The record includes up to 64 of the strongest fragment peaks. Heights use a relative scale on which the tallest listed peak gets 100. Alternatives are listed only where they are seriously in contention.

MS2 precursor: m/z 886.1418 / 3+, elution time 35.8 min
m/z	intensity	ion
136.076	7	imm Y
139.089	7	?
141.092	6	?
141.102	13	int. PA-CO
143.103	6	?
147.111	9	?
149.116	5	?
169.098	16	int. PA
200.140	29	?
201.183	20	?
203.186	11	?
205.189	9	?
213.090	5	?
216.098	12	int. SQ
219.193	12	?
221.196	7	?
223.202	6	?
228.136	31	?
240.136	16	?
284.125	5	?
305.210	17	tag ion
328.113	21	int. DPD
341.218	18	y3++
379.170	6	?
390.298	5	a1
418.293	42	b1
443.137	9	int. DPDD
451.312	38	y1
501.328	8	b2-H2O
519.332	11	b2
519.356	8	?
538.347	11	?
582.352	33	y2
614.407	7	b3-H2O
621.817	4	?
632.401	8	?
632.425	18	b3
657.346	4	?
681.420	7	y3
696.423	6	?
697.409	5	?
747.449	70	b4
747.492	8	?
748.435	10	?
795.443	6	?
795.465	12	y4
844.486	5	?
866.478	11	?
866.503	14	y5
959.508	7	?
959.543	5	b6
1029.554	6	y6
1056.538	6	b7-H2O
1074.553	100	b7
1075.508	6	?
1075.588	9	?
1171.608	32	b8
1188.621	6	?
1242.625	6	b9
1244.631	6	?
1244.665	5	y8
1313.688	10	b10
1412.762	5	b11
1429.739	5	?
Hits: {"(itraq8)-ITIDPDDPAAVSQYANVMK(itraq8)": "confident, 99%"}
Modified residues: an iTRAQ 8-plex tag on the N-terminus and an iTRAQ 8-plex tag on K19; Elemental formula: C103[13C]14H190N28[15N]2O37S; Monoisotopic mass: 2655.4039 Da; Mass error: -0.1 ppm; Share of listed intensity explained: 64%; Backbone bonds with an ion: 16 of 18; Measured neutral mass: 2655.404 Da; Residues whose order the peaks leave open: P5-D6, S12-Q13

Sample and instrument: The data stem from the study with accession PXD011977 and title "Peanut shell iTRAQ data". The origin of the sample is Arachis hypogaea. iTRAQ-labelled peptides pooled, fractionated by high-pH (pH 9.8) reversed-phase HPLC on a Prominence system, fractions analysed on a TripleTOF 5600. Conditions of this sample: run type: fraction series; material: shell; extract: high-pH reversed-phase peptide fraction; itraq channels: mixed treatment conditions. Proteins were digested with trypsin. Instrument used: TripleTOF 5600.